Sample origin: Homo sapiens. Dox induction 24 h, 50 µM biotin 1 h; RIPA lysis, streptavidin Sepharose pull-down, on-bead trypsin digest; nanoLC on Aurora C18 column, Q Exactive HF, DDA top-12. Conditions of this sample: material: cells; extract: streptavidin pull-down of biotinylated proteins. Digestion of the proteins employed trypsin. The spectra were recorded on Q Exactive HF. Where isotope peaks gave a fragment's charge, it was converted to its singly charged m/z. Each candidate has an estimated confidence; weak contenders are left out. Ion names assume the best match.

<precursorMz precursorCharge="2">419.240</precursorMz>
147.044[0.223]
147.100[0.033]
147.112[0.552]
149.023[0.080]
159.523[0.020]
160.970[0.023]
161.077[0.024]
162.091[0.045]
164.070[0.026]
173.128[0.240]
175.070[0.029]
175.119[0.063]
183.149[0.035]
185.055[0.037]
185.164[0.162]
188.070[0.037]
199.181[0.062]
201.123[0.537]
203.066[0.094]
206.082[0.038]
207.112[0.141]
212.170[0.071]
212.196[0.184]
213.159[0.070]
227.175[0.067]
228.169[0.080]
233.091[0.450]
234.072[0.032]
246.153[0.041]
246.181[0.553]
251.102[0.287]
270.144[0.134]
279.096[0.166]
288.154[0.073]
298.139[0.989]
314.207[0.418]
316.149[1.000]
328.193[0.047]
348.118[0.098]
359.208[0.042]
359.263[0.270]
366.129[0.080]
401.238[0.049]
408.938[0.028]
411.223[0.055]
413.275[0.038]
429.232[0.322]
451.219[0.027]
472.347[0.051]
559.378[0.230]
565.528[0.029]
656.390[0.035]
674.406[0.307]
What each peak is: 147.112 = y1; 246.181 = y2; 359.263 = y3; 472.347 = y4; 559.378 = y5; 674.406 = y6; 279.096 = b2; 366.129 = b3; 228.169 = y2-H2O; 656.390 = y6-H2O; 348.118 = b3-H2O; 251.102 = a2; 298.139 = DSL-H2O internal; 314.207 = SLL internal; 316.149 = DSL internal; 413.275 = SLLV internal; 429.232 = DSLL internal
Top candidate: YDSLLVK (0.99)
Mods: none
Calculated monoisotopic mass: 836.4644 Da
Intensity explained: 62%
Backbone bonds with an ion: 6 of 6
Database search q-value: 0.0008
Protein: Pyruvate carboxylase, mitochondrial (PC, P11498)
Taxon: Homo sapiens
Termini: one end was not made by the enzyme